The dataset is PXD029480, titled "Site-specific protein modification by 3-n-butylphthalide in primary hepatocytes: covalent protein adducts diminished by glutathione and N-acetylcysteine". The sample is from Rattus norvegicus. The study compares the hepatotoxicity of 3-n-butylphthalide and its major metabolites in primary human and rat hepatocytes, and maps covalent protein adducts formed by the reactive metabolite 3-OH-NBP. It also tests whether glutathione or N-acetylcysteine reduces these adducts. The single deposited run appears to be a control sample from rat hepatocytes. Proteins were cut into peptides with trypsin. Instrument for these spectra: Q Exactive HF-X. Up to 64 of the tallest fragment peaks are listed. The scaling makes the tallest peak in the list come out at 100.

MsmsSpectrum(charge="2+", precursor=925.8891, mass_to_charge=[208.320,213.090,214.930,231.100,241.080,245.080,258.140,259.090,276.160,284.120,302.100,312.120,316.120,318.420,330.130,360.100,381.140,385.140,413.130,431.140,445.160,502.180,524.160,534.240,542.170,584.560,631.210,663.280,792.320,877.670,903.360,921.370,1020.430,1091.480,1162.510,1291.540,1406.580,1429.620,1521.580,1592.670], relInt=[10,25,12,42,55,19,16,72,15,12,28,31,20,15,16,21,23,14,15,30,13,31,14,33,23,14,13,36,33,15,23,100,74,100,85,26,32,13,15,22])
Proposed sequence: EEEKNKGDEEEEEEK
Confidence in the match: 0.65
Other contenders: anything else (confidence 0.35)
Precursor neutral mass: 1849.764 Da
Fragment ions: a2 231.100, b2-H2O 241.080, y2-H2O 258.140, b2 259.090, y2 276.160, internal-GDEE 431.140, y4 534.240, y5 663.280, y6 792.320, y7-H2O 903.360, y7 921.370, y13 1592.670